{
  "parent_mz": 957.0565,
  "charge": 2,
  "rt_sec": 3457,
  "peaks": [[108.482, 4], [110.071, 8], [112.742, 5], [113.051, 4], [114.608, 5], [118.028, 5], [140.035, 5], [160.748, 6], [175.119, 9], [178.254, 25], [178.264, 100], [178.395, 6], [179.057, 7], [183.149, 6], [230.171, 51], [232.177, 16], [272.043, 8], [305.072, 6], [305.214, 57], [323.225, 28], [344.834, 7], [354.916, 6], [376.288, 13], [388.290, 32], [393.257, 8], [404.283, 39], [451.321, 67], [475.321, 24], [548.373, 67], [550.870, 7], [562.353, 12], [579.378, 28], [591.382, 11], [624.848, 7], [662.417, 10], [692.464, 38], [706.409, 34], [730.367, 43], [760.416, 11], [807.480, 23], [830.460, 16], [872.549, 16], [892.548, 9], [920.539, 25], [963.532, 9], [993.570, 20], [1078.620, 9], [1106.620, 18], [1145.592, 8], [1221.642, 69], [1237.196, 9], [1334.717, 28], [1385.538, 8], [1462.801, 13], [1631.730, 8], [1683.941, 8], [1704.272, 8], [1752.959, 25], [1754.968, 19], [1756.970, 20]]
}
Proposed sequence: K(tmtpro)SADTLWDIQK(tmtpro) (good, 85%); or (tmtpro)-KSADTLWDIQK(tmtpro) (speculative, 5%)
Elemental formula: C74[13C]14H143N17[15N]4O25
Calculated monoisotopic mass: 1912.0915 Da
Mass error: +3.6 ppm
Bond coverage: 7 of 10
Species: Mus musculus
Neutral mass: 1912.098 Da
Stretches of unproven order: K1-A3, T5-L6
Peak identities under the best match:
b8: 1221.642
y1: 451.321
whole tag: 305.214
y3: 692.464
b4: 706.409
b9: 1334.717
y2: 579.378
b6: 920.539
y4: 807.480
y5: 993.570
b7: 1106.620
b10: 1462.801
y2-NH3: 562.353
b3: 591.382
a7: 1078.620
a6: 892.548

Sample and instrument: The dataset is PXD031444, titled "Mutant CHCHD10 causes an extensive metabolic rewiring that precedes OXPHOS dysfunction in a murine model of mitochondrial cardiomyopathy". Sample origin: Mus musculus. The protease used was trypsin. The measurements used Orbitrap Fusion Lumos as the mass spectrometer and HCD for fragmentation.